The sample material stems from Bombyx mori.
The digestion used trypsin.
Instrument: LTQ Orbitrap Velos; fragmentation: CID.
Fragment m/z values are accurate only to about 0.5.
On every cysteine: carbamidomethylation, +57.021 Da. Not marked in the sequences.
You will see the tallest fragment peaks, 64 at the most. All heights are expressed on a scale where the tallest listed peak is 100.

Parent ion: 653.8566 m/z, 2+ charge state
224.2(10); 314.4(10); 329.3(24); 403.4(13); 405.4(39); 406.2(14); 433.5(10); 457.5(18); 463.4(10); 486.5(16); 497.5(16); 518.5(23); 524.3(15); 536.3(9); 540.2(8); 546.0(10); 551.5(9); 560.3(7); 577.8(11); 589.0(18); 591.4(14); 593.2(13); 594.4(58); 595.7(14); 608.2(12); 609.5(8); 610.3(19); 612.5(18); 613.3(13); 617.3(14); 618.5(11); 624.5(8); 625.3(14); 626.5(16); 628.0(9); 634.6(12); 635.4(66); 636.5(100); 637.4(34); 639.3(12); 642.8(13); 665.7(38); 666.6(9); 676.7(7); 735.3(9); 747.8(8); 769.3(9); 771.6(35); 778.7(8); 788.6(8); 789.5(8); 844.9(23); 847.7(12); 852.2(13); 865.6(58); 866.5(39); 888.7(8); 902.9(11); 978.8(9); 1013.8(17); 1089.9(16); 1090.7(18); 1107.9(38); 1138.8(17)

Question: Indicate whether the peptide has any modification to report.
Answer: Modifications to report: none.

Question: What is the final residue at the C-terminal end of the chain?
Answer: R, that is, arginine.

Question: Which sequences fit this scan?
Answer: AQEISLFLTER (confident, 99%)

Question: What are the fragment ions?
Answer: 405.4 (y3), 518.5 (y4), 665.7 (y5), 778.7 (y6), 865.6 (y7), 433.5 (y7^2+), 978.8 (y8), 1107.9 (y9), 329.3 (b3), 789.5 (b7), 847.7 (y7-18), 609.5 (y10-18^2+), 624.5 (b6-18), 771.6 (b7-18), 666.6 (y5 13C), 866.5 (y7 13C)